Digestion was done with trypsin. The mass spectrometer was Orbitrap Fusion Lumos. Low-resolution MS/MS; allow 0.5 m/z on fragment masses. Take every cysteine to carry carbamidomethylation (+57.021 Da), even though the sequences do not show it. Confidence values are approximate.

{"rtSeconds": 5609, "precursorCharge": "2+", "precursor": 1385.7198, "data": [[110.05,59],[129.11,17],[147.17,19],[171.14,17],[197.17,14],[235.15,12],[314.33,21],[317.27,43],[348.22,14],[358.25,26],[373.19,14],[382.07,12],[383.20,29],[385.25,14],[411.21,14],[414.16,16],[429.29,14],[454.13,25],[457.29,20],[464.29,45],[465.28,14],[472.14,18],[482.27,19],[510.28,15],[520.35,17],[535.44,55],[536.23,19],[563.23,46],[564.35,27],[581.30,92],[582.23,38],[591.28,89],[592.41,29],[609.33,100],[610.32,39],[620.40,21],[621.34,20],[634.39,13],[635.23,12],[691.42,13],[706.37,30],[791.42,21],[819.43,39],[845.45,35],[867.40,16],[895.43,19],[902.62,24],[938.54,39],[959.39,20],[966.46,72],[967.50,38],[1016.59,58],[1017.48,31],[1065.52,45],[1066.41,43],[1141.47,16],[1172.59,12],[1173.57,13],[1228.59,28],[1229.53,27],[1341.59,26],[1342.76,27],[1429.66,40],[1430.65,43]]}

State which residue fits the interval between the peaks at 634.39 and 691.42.
Observed difference: 57.03. Matching residue: glycine (G). Residue mass: 57.02.

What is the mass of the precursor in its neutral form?
2769.425 Da, where the mass equals 2 times (m/z − 1.00728).

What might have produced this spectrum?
{"VVDASHPLFVYLPCGVGGGPGGVAFGLK": "99%"}

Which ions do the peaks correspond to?
110.05  imm. H
129.11  y1-H2O
147.17  y1
171.14  a2
317.27  y3
385.25  b4
454.13  b5-H2O
464.29  y4
465.28  y4 13C
472.14  b5
535.44  y5
581.30  a6
591.28  b6-H2O
592.41  b6-H2O 13C
609.33  b6
610.32  b6 13C
634.39  y6
691.42  y7
706.37  b7
791.42  a8
819.43  b8
845.45  y9
902.62  y10
938.54  a9
959.39  y11
966.46  b9
967.50  b9 13C
1016.59  y12
1017.48  y12 13C
1065.52  b10
1172.59  y14
1228.59  b11
1229.53  b11 13C
1341.59  b12
1342.76  b12 13C
1429.66  y16
1430.65  y16 13C

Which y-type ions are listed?
y1, y3, y4, y5, y6, y7, y9, y10, y11, y12, y14 and y16.

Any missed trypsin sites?
None present.